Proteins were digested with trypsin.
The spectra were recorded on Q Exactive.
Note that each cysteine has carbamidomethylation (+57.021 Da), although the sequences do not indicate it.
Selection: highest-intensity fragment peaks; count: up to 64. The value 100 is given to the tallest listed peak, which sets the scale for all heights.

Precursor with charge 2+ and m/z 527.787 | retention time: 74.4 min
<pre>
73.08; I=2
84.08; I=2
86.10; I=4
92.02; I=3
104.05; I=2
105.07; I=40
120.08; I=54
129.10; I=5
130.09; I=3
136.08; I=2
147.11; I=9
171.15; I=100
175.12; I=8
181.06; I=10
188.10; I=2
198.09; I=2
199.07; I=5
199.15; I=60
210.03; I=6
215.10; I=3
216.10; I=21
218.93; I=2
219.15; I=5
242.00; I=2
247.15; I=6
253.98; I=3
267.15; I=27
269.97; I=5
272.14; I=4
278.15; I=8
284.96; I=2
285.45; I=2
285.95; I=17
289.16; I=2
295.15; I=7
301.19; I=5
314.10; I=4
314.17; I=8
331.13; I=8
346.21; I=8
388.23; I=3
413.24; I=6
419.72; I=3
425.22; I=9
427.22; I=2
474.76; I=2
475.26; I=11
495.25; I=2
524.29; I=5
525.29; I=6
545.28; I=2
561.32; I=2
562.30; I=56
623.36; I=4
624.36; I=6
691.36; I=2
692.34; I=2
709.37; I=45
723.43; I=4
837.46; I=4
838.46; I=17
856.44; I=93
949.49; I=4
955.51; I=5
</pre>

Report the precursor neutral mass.
Evaluating 2 × (m/z − 1.00728) gives 1053.559 Da.

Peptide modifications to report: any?
No, none to report.

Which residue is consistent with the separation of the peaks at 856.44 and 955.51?
Gap: 99.07 | Match: valine (V) | Residue mass: 99.07

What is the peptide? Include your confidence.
{"VVFFSSVNR": "99%"}

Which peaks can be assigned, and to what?
y1 +R: 175.12
y2 +N: 289.16
y3 +V: 388.23
y4 +S: 475.26
y5 +S: 562.30
y6 +F: 709.37
y7 +F: 856.44
y8 +V: 955.51
b2 +VV: 199.15
b3 +F: 346.21
y2-NH3: 272.14
y5-NH3: 545.28
y6-H2O: 691.36
y6-NH3: 692.34
y7-H2O 2+: 419.72
a2: 171.15
int VF-CO: 219.15
int VF: 247.15
int FF-CO: 267.15
int FF: 295.15
imm(F): 120.08
Apparently also in the isolation window: SQDVVVFMK (2+, m/z 526.78): y1 147.11, b2 216.10, y2 278.15, b3 331.13, y3 425.22, y4 524.29, y5 623.36, y7 837.46